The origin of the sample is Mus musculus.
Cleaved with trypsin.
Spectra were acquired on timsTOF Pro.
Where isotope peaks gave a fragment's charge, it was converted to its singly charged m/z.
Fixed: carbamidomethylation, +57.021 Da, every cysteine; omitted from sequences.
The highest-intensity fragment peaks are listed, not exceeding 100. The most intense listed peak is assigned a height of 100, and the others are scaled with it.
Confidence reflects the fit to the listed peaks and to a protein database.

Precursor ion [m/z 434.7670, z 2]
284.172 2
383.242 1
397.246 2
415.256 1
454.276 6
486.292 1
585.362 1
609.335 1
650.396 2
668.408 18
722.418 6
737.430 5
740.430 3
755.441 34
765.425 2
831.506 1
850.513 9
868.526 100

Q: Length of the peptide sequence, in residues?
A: The peptide has 7 residues.

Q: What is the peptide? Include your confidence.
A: LSK(+86.04)AVHK
Posterior probability: 90%

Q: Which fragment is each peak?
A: precursor (868.526), y6 (755.441), y5 (668.408), y4 (454.276), b6 (722.418), y6-H2O (737.430), b3-H2O (397.246), y2 (284.172), b5 (585.362), b4 (486.292), b3 (415.256), y3 (383.242)

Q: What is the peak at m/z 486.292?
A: The peak at m/z 486.292 is assigned to b4, which represents the first 4 residues (LSKA), charge 1+.

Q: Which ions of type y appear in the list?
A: y2, y3, y4, y5 and y6.